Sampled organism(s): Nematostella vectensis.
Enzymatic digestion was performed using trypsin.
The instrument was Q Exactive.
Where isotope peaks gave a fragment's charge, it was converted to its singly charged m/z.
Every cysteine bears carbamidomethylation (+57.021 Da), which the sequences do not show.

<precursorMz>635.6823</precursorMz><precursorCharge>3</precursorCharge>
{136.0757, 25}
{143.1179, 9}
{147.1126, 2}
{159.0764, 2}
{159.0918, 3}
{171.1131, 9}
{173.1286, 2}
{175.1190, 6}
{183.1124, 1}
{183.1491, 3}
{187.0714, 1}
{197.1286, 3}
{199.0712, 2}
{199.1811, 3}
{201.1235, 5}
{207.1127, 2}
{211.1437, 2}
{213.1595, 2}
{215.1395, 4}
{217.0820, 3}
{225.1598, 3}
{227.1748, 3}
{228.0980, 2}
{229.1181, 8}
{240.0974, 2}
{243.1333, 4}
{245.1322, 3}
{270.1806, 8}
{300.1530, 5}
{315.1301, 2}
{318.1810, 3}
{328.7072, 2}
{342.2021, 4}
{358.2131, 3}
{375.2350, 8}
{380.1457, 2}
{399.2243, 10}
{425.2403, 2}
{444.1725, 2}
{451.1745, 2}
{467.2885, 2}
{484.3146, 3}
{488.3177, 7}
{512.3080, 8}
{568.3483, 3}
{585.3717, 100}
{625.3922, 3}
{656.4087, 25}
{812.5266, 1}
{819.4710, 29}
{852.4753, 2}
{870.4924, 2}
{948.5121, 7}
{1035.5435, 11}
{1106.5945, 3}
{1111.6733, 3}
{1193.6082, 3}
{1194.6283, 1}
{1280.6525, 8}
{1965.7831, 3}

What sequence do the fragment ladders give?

The 3+ precursor at m/z 635.6823 corresponds to a neutral mass of 1904.025 Da.

y ladder from the C-terminus, baseline water + proton = 19.018:
y1 175.1190: +156.1012 = R
y3 375.2350: +200.1160 = a gap that may be L/I + S, or T + V (this step gives no order)
y4 488.3177: +113.0827 = L/I
y5 585.3717: +97.0540 = P
y6 656.4087: +71.0370 = A
y7 819.4710: +163.0623 = Y
y8 948.5121: +129.0411 = E
y9 1035.5435: +87.0314 = S
y10 1106.5945: +71.0510 = A
y11 1193.6082: +87.0137 = S
y12 1280.6525: +87.0443 = S
What is left from the last y ion to MH+: 624.38 = a gap, not read here

From the N-terminus, the b series, with one proton (1.007) as its origin:
b2 171.1131: +170.1058 = a gap that may be A + V, or G + L/I (this step gives no order)
b3 270.1806: +99.0675 = V
b4 399.2243: +129.0437 = E
b5 512.3080: +113.0837 = L/I
b6 625.3922: +113.0842 = L/I
b ion 870.4924: +245.1002 = a gap that may be M + N (this step gives no order)

What the steps support is {170.1058}VELLSSASEYAPL{200.1160}R; they leave the rest open. Any L could be I.

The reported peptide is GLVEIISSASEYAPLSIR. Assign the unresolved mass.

GL weighs 170.106, for the gap of 170.1058.
SI weighs 200.116, for the gap of 200.1160.
Peptide mass: 1904.025 Da (calculated).

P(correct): 99%
Assignments:
175.1190,y1+
375.2350,y3+
488.3177,y4+
585.3717,y5+
656.4087,y6+
328.7072,y6++
819.4710,y7+
948.5121,y8+
1035.5435,y9+
1106.5945,y10+
1193.6082,y11+
1280.6525,y12+
171.1131,b2+
270.1806,b3+
399.2243,b4+
512.3080,b5+
625.3922,b6+
870.4924,b9+
358.2131,y3-NH3+
568.3483,y5-NH3+
852.4753,b9-H2O+
143.1179,a2+
484.3146,a5+
159.0764,SA internal
173.1286,IS-CO internal
183.1124,IS-H2O internal
183.1491,PL-CO internal
199.0712,SE-H2O internal
199.1811,II-CO internal
201.1235,IS internal
211.1437,PL internal
213.1595,LV internal
215.1395,EI-CO internal
217.0820,SE internal
227.1748,II internal
229.1181,VE internal
243.1333,EI internal
342.2021,LVE internal
380.1457,SEY internal
136.0757,imm Y